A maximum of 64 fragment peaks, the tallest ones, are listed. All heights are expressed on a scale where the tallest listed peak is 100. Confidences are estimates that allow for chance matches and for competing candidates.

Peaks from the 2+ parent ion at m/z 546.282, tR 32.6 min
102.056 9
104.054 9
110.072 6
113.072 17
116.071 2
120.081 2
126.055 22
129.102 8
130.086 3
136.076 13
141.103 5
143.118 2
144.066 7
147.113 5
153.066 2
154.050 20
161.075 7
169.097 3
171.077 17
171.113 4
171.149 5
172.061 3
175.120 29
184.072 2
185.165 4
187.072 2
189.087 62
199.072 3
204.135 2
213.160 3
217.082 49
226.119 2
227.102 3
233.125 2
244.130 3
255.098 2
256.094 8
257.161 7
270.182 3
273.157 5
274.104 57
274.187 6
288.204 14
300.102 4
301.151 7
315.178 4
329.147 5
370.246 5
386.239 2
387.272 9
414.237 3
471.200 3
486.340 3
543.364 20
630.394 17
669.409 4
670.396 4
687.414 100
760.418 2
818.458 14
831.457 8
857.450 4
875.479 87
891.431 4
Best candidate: SEGMGSGVIVR
Match probability: 99%
Mods: none
Formula: C44H78N14O16S
Share of listed intensity explained: 70%
Backbone bonds with an ion: 9 of 10
Residues whose order the peaks leave open: S1-E2
Fragment assignments: 687.414 -> y7, 875.479 -> y9, 189.087 -> a2, 274.104 -> b3, 217.082 -> b2, 175.120 -> y1, 543.364 -> y5, 630.394 -> y6, 818.458 -> y8, 104.054 -> immonium M, 102.056 -> immonium E, 387.272 -> y3, 256.094 -> b3-H2O, 257.161 -> y2-NH3, 301.151 -> int. GSGV, 274.187 -> y2, 370.246 -> y3-NH3, 669.409 -> y7-H2O, 670.396 -> y7-NH3, 185.165 -> int. VI-CO, 486.340 -> y4, 213.160 -> int. VI, 244.130 -> int. SGV, 270.182 -> int. GVI, 199.072 -> b2-H2O, 187.072 -> int. EG, 226.119 -> int. SGV-H2O

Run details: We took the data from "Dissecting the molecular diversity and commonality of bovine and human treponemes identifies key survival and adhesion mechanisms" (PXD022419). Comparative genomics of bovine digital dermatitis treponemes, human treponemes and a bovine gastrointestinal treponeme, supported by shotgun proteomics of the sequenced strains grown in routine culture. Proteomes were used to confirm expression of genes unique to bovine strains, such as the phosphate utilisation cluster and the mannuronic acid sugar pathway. Sample details: material: cell pellet. Digestion enzyme: trypsin. Analysis was carried out on Q Exactive.